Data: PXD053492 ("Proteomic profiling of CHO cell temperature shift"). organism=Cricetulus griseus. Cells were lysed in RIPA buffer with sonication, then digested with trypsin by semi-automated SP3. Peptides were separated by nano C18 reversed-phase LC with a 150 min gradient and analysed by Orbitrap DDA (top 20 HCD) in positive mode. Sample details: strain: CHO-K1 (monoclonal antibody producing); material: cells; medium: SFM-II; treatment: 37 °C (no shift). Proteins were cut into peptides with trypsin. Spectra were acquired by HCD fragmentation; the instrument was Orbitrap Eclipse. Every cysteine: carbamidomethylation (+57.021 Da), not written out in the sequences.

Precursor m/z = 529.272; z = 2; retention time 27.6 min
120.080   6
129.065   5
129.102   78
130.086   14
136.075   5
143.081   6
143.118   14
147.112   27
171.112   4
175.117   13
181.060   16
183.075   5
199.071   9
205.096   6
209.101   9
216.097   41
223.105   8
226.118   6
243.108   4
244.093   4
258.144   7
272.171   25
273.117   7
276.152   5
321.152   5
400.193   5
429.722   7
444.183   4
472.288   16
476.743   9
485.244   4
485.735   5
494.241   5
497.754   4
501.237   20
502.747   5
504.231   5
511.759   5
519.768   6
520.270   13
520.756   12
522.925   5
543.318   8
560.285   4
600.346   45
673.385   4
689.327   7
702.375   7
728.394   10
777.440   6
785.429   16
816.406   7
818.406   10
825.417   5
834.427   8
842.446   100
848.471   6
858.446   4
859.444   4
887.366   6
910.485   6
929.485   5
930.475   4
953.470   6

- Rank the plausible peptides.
  SQGGQGASLPR
How sure: 0.99
Alternatives: none

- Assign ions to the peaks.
  129.065: int GA, 175.117: y1, 199.071: b2-17, 216.097: b2, 243.108: int QGG, 272.171: y2, 273.117: b3, 472.288: y4, 476.743: y10-18^2+, 520.270: parent-18^2+, 520.756: parent-17^2+, 543.318: y5, 600.346: y6, 728.394: y7, 785.429: y8, 825.417: y9-17, 842.446: y9, 953.470: y10-17

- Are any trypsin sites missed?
  No.

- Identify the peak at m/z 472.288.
  The ion observed at m/z 472.288 is y4. It represents the last 4 residues (SLPR), charge 1+.

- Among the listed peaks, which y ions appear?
  y1, y2, y4, y5, y6, y7, y8 and y9.